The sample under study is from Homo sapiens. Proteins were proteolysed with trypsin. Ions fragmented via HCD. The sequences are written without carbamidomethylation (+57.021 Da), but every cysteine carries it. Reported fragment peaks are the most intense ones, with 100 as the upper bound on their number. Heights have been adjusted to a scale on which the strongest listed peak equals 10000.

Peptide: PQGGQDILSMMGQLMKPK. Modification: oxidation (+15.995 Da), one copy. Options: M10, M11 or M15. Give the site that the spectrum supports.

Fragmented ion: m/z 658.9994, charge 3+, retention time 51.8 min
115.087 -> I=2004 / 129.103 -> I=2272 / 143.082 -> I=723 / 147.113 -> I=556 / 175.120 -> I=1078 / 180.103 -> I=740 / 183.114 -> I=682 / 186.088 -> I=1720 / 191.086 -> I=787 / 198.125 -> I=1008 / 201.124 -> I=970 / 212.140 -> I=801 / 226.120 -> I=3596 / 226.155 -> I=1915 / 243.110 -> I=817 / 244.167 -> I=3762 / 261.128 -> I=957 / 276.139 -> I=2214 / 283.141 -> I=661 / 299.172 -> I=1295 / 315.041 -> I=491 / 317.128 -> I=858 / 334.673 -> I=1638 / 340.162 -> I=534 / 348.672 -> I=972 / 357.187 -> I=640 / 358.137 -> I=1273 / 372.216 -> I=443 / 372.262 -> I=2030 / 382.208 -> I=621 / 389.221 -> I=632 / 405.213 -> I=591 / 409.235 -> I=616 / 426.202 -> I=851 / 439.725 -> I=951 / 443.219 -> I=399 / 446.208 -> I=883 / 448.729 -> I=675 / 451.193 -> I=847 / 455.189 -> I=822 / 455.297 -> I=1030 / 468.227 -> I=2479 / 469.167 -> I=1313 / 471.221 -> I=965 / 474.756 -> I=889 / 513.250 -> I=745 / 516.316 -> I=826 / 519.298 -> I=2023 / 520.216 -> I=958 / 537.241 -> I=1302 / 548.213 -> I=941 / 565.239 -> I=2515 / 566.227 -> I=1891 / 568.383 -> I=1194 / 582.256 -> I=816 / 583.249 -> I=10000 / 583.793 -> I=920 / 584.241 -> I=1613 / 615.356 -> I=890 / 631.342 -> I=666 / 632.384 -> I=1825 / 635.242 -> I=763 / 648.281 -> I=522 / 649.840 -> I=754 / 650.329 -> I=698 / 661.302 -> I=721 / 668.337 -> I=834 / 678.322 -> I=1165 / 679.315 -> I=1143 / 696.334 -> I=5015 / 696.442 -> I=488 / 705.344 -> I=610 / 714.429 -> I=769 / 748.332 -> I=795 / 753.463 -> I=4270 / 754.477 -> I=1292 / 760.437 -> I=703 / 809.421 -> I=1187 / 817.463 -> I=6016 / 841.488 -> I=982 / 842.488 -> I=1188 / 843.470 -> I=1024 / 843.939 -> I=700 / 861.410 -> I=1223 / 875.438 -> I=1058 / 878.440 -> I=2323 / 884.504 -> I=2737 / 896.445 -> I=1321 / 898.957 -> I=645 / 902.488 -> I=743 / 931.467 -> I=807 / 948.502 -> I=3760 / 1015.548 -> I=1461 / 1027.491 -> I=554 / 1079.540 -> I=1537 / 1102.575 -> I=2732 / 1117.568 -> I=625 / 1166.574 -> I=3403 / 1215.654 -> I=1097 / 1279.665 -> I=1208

The modification is assigned to M15: PQGGQDILSMMGQLM[Oxidation]KPK. On the basis of y4 at 519.298, y5 at 632.384 and y7 at 817.463, the site that fits is M15, not M11. A fit to y4 at 519.298, y7 at 817.463 and y8 at 948.502 is obtained with M15 and not with M10.

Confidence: high, 99%
Marked peaks: y1-H2O at 129.103, y1 at 147.113, int. LS-H2O at 183.114, int. QG at 186.088, a2 at 198.125, int. LS at 201.124, b2 at 226.120, y2-H2O at 226.155, int. QGG at 243.110, y2 at 244.167, int. LM[Oxidation] at 261.128, int. M[Oxidation]K at 276.139, b3 at 283.141, int. GQL at 299.172, int. MGQ at 317.128, b4 at 340.162, int. GGQD at 358.137, y3 at 372.262, int. LM[Oxidation]K at 389.221, y7²⁺ at 409.235, int. GQLM[Oxidation] at 446.208, b5-NH3 at 451.193, y4-CH4SO at 455.297, y8²⁺ at 474.756, y4 at 519.298, b6-H2O at 565.239, b6-NH3 at 566.227, y5-CH4SO at 568.383, b6 at 583.249, y10²⁺ at 583.793, y5-NH3 at 615.356, y5 at 632.384, a7 at 668.337, b7-H2O at 678.322, b7 at 696.334, y6-CH4SO at 696.442, y7-CH4SO at 753.463, y6 at 760.437, b8 at 809.421, y7 at 817.463, y16²⁺ at 875.438, b9-H2O at 878.440, y8-CH4SO at 884.504, b9 at 896.445, y8 at 948.502, y9-CH4SO at 1015.548, b10 at 1027.491, y9 at 1079.540, y10-CH4SO at 1102.575, y10 at 1166.574, y11 at 1279.665